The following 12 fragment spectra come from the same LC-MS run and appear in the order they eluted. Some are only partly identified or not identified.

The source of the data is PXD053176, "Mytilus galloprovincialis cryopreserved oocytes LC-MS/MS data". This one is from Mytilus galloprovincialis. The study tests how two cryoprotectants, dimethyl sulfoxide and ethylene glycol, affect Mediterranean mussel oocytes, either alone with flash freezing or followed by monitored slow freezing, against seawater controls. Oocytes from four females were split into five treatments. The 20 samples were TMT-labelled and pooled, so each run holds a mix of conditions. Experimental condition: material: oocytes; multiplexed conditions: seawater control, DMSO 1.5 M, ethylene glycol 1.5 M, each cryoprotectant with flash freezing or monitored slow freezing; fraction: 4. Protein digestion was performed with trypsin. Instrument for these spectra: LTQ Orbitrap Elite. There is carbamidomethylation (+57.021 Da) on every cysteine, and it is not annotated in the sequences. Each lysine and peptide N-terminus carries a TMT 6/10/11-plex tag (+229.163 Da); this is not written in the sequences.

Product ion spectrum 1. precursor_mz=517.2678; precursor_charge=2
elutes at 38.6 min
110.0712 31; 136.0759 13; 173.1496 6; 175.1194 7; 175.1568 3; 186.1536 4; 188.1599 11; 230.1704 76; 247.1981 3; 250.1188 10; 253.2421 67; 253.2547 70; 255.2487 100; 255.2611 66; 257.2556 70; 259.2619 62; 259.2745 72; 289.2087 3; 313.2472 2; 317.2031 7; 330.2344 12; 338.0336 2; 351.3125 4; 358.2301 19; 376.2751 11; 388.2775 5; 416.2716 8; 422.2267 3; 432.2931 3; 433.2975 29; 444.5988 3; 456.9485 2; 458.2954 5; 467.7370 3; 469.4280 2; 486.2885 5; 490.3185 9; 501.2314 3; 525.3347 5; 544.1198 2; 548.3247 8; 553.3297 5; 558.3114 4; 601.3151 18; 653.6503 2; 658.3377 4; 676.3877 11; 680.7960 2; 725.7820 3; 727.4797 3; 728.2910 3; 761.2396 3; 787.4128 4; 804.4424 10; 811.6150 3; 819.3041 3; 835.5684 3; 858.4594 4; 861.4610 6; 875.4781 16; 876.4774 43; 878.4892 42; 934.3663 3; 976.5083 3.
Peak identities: no ion series assigned
Best candidate: unknown

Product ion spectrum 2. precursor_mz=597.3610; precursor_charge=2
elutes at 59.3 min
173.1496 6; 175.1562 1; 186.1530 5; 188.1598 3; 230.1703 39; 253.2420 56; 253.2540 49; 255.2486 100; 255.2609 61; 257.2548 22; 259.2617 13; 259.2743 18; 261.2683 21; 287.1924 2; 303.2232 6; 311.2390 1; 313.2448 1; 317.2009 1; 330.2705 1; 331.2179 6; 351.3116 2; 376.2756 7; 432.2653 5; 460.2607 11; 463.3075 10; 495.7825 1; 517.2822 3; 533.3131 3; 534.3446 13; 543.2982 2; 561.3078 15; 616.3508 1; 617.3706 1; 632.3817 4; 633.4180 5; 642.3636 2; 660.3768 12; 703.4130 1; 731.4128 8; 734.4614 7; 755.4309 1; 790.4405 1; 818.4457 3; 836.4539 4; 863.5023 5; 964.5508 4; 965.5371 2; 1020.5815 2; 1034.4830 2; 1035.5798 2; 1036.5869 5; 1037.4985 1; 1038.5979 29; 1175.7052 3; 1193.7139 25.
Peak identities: no ion series assigned
Best candidate: unknown

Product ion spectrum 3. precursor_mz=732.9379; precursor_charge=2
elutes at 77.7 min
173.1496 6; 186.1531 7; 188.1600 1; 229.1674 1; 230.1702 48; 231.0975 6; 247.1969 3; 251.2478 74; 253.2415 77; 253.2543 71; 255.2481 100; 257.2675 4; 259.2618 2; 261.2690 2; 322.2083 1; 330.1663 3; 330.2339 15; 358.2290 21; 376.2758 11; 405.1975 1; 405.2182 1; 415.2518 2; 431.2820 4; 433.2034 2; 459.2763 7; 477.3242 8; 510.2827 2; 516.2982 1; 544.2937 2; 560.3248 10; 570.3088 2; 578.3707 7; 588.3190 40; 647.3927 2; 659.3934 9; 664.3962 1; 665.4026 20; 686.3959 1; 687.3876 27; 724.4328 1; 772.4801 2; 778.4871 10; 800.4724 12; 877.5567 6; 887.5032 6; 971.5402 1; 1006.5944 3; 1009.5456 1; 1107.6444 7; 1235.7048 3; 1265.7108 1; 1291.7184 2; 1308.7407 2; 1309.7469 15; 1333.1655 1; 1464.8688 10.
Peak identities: tag ion = 230.1702; b3 = 588.3190; b4 = 687.3876; b1 = 358.2290; a1 = 330.2339; y1 = 376.2758; p = 1464.8688; y5 = 778.4871; a3 = 560.3248; a4 = 659.3934; b2 = 459.2763; y8 = 1107.6444; y6 = 877.5567; a2 = 431.2820; internal-TEV = 330.1663; y7 = 1006.5944; b3-H2O = 570.3088
Best candidate: QTEVSTTIK
Certainty: 70%
Alternative assignments: something else (30%)

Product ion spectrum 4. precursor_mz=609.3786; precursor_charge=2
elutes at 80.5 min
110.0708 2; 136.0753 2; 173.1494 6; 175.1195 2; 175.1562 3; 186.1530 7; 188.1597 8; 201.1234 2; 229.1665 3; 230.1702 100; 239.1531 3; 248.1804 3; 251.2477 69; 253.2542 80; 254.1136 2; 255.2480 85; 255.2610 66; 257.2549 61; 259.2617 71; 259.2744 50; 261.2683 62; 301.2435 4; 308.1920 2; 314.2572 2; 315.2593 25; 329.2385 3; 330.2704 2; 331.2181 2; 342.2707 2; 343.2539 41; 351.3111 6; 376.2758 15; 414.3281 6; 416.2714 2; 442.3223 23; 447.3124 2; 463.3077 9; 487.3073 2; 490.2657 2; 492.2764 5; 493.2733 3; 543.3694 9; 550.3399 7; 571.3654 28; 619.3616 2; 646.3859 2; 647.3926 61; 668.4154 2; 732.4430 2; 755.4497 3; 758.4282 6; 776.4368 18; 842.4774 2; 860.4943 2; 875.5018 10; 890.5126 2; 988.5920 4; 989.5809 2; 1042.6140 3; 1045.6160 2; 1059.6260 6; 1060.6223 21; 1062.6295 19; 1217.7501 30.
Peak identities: tag ion = 230.1702; y4 = 647.3926; b1 = 343.2539; p = 1217.7501; b3 = 571.3654; a1 = 315.2593; b2 = 442.3223; y5 = 776.4368; y1 = 376.2758; y6 = 875.5018; y2 = 463.3077; a3 = 543.3694; y3 = 550.3399; a2 = 414.3281; y5-H2O = 758.4282; b5 = 755.4497; b4 = 668.4154; b6 = 842.4774
Best candidate: LVEPSSK
Certainty: 90%
Alternative assignments: none in contention
Mods: only the fixed ones | Error: -0.5 ppm | Matched intensity: 36% | Cleavages seen: 6 of 6 | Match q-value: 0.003 | Species: Mytilus galloprovincialis

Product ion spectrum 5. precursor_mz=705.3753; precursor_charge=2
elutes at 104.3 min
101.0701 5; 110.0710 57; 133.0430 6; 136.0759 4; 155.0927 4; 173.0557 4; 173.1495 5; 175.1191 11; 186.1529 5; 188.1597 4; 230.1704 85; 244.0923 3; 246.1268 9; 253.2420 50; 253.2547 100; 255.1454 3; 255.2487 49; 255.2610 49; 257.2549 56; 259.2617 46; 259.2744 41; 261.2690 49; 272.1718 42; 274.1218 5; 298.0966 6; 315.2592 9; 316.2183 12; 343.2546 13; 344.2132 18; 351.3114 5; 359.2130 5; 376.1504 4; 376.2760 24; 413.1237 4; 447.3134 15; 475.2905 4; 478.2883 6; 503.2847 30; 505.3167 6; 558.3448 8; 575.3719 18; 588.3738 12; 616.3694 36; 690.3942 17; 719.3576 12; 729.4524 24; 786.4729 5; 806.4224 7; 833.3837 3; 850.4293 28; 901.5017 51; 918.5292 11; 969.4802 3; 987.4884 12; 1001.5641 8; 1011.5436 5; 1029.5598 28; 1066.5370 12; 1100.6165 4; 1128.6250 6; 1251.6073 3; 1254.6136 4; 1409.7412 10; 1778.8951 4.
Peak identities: tag ion = 230.1704; y1 = 376.2760; b1 = 344.2132; b4 = 719.3576; a1 = 316.2183; y6 = 1066.5370; p = 1409.7412; y4 = 806.4224; y2 = 505.3167; imm. Y = 136.0759; y5 = 969.4802
Best candidate: NPYDWEK
Certainty: 90%
Alternative assignments: none in contention
Mods: only the fixed ones | Error: -2.3 ppm | Matched intensity: 16% | Cleavages seen: 6 of 6 | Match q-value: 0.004 | Species: Mytilus galloprovincialis
Looks chimeric with: ICILGDQVHCDQAK, 3+, precursor 705.71. Ions: y2 = 447.3134; b2 = 503.2847; y3 = 575.3719; b3 = 616.3694; y4 = 690.3942; b4 = 729.4524; b5 = 786.4729; y5 = 850.4293; b6 = 901.5017; y6 = 987.4884; b7 = 1029.5598; b8 = 1128.6250

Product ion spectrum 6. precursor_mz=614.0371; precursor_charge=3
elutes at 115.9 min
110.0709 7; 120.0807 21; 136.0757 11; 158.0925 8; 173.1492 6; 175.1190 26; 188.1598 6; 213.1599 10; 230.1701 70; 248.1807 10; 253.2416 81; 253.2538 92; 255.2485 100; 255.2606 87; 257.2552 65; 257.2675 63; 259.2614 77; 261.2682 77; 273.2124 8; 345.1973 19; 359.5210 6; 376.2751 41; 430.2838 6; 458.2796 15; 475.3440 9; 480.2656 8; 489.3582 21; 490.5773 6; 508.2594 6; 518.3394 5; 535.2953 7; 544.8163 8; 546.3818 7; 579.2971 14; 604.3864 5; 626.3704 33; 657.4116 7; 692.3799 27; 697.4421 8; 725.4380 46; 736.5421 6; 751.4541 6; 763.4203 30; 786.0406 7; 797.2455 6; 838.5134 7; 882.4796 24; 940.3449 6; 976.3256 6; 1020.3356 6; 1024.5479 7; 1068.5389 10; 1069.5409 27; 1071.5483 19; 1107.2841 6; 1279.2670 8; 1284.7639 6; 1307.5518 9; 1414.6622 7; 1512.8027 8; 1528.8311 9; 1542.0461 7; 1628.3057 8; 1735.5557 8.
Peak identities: tag ion = 230.1701; b5 = 725.4380; y1 = 376.2751; b4 = 626.3704; b2 = 458.2796; y2 = 475.3440; a5 = 697.4421; y4-NH3 = 657.4116; y3 = 546.3818; a2 = 430.2838
Best candidate: VEPAVIEAQQAVK
Certainty: 90%
Alternative assignments: none in contention
Mods: only the fixed ones | Error: +1.3 ppm | Matched intensity: 18% | Cleavages seen: 6 of 12 | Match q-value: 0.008 | Species: Mytilus galloprovincialis

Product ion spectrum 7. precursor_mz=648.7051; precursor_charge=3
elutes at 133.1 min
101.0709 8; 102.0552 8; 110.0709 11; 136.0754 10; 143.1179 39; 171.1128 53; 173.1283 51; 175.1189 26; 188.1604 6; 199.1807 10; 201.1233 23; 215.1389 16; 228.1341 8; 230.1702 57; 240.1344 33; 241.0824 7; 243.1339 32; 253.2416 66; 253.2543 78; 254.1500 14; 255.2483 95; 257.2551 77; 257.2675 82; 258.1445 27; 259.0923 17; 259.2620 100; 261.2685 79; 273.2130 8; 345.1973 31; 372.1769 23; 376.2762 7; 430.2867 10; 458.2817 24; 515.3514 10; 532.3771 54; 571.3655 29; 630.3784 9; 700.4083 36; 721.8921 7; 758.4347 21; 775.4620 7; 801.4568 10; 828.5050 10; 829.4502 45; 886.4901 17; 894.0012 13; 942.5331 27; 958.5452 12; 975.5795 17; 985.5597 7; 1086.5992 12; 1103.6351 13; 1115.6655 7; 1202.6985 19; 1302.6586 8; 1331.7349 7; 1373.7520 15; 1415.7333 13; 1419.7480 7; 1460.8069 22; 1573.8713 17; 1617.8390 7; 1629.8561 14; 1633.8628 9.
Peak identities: no ion series assigned
Best candidate: unidentified

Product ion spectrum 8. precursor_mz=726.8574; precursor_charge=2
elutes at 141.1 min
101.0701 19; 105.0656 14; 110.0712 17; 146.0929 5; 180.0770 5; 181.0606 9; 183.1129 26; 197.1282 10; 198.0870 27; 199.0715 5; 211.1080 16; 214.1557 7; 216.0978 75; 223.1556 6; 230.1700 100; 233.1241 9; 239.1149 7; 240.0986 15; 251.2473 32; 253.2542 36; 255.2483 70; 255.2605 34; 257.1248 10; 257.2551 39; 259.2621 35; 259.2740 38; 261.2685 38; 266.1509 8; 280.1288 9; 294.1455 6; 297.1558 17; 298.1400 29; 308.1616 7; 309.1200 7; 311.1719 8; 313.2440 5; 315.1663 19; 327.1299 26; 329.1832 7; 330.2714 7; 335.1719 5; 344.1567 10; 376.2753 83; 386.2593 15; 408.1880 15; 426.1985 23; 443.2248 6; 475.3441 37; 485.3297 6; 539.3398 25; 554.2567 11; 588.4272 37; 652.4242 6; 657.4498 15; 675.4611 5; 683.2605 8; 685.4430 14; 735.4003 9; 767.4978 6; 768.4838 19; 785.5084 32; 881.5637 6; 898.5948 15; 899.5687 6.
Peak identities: no ion series assigned
Best candidate: no confident match

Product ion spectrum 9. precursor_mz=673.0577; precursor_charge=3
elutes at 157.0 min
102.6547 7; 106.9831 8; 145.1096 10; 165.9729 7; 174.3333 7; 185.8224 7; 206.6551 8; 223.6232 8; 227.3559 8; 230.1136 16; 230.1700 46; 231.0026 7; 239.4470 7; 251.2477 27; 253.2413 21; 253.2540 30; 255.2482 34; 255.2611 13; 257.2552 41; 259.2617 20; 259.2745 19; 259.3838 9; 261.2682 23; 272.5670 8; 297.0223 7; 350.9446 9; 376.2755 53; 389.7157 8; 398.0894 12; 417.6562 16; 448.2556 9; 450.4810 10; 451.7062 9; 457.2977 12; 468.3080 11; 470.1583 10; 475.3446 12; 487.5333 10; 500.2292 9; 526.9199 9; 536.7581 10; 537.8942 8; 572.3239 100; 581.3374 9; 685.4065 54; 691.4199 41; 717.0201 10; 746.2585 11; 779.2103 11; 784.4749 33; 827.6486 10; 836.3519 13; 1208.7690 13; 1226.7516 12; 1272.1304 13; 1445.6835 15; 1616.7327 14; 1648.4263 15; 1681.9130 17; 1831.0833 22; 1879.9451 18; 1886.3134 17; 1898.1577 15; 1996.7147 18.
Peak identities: b3 = 572.3239; b4 = 685.4065; y1 = 376.2755; tag ion = 230.1700; y4 = 691.4199; b5 = 784.4749; b2 = 457.2977; y2 = 475.3446
Best candidate: NLDIVTQEALDTVK
Certainty: 95%
Alternative assignments: none in contention
Mods: only the fixed ones | Error: +0.2 ppm | Matched intensity: 32% | Cleavages seen: 7 of 13 | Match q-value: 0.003 | Species: Mytilus galloprovincialis

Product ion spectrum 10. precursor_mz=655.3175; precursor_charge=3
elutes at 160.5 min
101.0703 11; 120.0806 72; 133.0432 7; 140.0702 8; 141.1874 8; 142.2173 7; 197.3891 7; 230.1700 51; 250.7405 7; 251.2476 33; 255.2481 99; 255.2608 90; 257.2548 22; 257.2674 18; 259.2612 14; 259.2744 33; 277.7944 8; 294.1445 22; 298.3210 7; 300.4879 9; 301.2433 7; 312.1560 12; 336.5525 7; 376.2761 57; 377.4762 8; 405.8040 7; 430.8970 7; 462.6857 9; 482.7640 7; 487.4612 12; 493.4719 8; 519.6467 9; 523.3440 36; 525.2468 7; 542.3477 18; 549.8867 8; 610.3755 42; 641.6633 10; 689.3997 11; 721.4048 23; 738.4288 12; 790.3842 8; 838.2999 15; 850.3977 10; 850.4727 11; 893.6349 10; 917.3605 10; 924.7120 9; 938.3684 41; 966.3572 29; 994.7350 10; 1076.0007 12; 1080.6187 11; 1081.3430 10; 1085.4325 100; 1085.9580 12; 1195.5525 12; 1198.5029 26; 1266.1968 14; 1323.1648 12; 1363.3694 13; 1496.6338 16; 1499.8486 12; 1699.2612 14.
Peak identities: no ion series assigned
Best candidate: no reliable match

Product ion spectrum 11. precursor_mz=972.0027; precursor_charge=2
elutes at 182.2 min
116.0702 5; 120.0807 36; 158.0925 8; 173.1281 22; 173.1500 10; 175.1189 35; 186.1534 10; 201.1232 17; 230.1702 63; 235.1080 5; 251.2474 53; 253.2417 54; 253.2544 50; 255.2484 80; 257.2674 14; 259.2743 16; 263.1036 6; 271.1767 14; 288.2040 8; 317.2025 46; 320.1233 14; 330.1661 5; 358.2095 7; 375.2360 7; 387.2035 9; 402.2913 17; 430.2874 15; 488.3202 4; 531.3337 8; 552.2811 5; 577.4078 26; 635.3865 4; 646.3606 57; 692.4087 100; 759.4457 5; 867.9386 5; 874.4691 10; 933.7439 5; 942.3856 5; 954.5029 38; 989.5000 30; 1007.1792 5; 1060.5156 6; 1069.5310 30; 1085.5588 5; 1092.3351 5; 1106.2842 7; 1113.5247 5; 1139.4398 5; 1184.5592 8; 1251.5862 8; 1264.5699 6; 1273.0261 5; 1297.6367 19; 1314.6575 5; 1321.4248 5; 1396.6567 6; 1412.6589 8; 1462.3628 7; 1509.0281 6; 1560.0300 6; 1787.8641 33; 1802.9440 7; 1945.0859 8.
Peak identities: tag ion = 230.1702; b4 = 646.3606; b1 = 317.2025; y1 = 175.1189; y10 = 1297.6367; a2 = 402.2913; b2 = 430.2874; y2-NH3 = 271.1767; b3 = 531.3337; y1-NH3 = 158.0925; y2 = 288.2040; internal-LTD = 330.1661
Best candidate: SLTDRSHCSERPLR
Certainty: 50%
Alternative assignments: something else (50%)

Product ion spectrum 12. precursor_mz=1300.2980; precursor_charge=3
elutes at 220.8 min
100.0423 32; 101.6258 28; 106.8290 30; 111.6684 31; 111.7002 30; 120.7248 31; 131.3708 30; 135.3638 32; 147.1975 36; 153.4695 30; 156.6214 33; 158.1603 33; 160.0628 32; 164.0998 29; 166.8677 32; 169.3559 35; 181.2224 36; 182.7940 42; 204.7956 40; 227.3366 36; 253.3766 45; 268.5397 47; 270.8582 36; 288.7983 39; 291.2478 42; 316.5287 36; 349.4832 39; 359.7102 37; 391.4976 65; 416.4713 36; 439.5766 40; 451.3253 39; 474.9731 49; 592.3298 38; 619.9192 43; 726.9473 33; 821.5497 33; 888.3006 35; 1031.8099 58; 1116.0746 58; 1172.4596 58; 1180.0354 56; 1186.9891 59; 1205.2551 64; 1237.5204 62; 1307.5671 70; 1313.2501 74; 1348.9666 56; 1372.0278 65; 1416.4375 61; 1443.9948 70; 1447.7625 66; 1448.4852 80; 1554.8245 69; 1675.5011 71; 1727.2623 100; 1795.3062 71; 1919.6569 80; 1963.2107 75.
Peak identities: no ion series assigned
Best candidate: no confident match